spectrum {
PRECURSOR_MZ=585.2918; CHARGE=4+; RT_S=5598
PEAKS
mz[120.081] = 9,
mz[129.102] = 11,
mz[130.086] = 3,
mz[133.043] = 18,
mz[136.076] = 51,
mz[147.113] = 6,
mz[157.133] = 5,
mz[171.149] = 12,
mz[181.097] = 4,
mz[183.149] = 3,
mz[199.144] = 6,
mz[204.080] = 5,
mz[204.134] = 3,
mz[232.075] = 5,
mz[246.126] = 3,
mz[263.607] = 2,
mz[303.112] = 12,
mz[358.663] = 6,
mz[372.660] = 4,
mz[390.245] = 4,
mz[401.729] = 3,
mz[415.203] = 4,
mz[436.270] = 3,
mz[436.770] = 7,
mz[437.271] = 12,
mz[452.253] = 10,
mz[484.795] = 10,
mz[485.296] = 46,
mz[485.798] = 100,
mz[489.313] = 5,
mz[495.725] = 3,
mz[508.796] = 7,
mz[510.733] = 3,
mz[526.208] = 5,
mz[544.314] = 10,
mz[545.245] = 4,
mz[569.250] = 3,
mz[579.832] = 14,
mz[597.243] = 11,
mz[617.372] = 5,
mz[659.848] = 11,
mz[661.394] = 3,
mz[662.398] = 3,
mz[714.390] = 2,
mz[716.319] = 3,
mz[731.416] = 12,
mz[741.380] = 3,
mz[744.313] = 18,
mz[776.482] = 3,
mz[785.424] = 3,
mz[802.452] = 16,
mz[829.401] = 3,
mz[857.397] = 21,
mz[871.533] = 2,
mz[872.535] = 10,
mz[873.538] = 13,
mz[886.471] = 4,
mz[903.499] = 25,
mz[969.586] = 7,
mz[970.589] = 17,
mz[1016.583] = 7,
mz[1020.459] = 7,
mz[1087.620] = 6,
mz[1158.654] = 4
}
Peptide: C[+57.0215]DIHAFLYC[+57.0215]AALTANQVRSK - 99%
PTMs: carbamidomethylation on C1 and carbamidomethylation on C9; Formula: C101H160N30O30S2; Calculated mass: 2337.1358 Da; Intensity explained: 55%; Bond coverage: 15 of 19; Protein's organism: Trichoplusia ni; Precursor neutral mass: 2337.138 Da; Residues the ladder does not order: C1-H4, R18-S19
Marked peaks:
120.081 → imm. F
129.102 → y1-H2O
130.086 → y1-NH3
133.043 → a1
136.076 → imm. Y
147.113 → y1
204.080 → internal-C[+57.0215]A-CO
232.075 → internal-C[+57.0215]A
263.607 → b4++
303.112 → internal-C[+57.0215]AA
372.660 → b6++
390.245 → y3
401.729 → y7++
452.253 → y8++
489.313 → y4
508.796 → y9++
510.733 → b8++
526.208 → b4
544.314 → y10++
569.250 → a5
579.832 → y11++
597.243 → b5
617.372 → y5
659.848 → y12++
714.390 → y6-NH3
716.319 → a6
731.416 → y6
741.380 → y13++
744.313 → b6
785.424 → y7-NH3
802.452 → y7
829.401 → a7
857.397 → b7
886.471 → y8-NH3
903.499 → y8
1016.583 → y9
1020.459 → b8
1087.620 → y10
1158.654 → y11

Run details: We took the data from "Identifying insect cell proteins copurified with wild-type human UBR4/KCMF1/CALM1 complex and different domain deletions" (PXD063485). Taxon: Trichoplusia ni. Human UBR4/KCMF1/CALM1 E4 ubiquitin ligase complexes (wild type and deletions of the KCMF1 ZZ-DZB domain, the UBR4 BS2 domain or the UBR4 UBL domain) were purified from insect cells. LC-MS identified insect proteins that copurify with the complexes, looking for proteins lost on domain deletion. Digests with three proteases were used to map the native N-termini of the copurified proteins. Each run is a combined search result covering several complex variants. Enzyme: trypsin. Mass spectrometer Orbitrap Exploris 480, fragmentation HCD.